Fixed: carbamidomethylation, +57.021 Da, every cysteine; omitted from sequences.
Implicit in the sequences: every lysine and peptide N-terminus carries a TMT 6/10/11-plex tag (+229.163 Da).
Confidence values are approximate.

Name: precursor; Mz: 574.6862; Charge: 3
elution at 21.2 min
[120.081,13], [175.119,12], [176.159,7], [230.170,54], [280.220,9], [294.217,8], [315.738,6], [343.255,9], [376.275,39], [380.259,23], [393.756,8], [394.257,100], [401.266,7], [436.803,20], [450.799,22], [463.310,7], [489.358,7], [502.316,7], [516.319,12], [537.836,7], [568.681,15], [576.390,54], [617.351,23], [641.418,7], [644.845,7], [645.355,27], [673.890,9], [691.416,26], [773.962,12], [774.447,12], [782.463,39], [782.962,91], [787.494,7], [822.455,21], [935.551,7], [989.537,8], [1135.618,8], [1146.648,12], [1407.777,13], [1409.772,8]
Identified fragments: 376.28 [y1 +K], 489.36 [y2 +I], 576.39 [y3 +S], 691.42 [y4 +D], 822.46 [y5 +M], 935.55 [y6 +I], 1135.62 [y8 +AE], 294.22 [b1^2 +K], 394.26 [b3^2 +AE], 450.80 [b4^2 +I], 516.32 [b5^2 +M], 1146.65 [b6 +D], 617.35 [b7^2 +S], 673.89 [b8^2 +I], 568.68 [parent-H2O^3], 230.17 [intact tag]
Plausible peptides: {"KAEIMDSIK": "99%"}
Modifications: only the fixed ones
Chemical formula: C68[13C]12H139N14[15N]3O21S
Monoisotopic mass: 1721.0366 Da
Mass error: +0.1 ppm
Intensity explained: 53%
Backbone bonds with an ion: 7 of 8
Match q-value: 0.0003
Precursor neutral mass: 1721.037 Da

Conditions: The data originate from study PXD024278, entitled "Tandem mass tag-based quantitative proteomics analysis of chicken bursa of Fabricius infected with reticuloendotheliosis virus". The sample under study is from Gallus gallus. Experimental condition: strain: specific-pathogen-free chicken; material: bursa of Fabricius; fraction: 5. Digested with trypsin. Data were collected with HCD fragmentation on Q Exactive Plus.